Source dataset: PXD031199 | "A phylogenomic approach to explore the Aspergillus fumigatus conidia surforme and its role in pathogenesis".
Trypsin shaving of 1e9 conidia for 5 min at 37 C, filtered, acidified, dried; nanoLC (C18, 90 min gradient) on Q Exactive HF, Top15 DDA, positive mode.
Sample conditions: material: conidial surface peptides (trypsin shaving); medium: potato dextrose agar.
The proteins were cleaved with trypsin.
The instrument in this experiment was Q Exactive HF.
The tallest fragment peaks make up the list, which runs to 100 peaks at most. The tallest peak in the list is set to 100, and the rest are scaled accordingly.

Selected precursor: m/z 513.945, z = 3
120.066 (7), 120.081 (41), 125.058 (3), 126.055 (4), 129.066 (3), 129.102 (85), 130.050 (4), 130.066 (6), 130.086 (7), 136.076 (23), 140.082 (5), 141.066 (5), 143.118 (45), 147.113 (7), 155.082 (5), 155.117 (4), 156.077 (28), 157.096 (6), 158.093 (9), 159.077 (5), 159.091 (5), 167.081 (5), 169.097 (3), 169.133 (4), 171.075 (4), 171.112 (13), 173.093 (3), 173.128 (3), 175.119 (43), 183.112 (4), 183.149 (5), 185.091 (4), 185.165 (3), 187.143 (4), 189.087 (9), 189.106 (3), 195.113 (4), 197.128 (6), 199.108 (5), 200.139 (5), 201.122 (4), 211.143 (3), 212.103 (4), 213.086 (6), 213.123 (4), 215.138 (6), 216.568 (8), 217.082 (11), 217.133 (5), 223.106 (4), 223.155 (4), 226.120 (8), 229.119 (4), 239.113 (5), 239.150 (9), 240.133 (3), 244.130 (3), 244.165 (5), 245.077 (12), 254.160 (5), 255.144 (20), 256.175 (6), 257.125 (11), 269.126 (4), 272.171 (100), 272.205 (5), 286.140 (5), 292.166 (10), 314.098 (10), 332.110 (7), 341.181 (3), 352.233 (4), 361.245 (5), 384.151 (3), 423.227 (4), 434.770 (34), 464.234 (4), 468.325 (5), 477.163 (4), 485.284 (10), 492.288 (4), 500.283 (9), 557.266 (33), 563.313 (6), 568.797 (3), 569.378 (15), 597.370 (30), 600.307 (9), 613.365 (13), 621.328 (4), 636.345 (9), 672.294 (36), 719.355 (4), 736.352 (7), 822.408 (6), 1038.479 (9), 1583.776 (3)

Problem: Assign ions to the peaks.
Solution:
m/z 272.171: y2+
m/z 175.119: y1+
m/z 672.294: b6+
m/z 434.770: y7++
m/z 557.266: b5+
m/z 255.144: y2-NH3+
m/z 613.365: y5+
m/z 500.283: y4+
m/z 158.093: y1-NH3+
m/z 254.160: y2-H2O+
m/z 468.325: int VRIV
m/z 492.288: y8++
m/z 464.234: b8++
m/z 244.130: a3+

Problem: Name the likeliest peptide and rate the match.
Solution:
1. DGVREDVRIVEPR: almost certain

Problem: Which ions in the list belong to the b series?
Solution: b5, b6 and b8.